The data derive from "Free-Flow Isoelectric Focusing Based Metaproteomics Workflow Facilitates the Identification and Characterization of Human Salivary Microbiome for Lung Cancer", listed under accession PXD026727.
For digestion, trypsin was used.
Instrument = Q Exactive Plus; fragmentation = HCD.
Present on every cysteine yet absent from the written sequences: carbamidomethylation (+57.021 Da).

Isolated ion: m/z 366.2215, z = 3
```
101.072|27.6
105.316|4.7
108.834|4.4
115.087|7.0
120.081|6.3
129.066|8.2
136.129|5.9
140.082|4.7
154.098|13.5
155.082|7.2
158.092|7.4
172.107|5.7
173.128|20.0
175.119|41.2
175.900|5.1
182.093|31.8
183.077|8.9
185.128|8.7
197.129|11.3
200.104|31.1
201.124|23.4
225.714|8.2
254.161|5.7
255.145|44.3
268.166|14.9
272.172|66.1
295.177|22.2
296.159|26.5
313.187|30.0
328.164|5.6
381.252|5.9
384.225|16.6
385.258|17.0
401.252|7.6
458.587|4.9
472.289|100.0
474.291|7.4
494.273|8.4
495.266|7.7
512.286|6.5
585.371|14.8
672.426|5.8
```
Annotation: 175.119 = y1; 272.172 = y2; 385.258 = y3; 472.289 = y4; 585.371 = y5; 200.104 = b2; 313.187 = b3; 384.225 = b4; 512.286 = b5; 158.092 = y1-NH3; 254.161 = y2-H2O; 255.145 = y2-NH3; 182.093 = b2-H2O; 183.077 = b2-NH3; 295.177 = b3-H2O; 296.159 = b3-NH3; 494.273 = b5-H2O; 101.072 = a1; 172.107 = a2; 173.128 = internal IS-CO; 185.128 = internal AL; 201.124 = internal IS
Putative peptide: QALAQISLPR [99%]
Mods: none
Error: +2.4 ppm
Share of listed intensity explained: 79%
Cleavages seen: 8 of 9
Stretches of unproven order: Q1-A2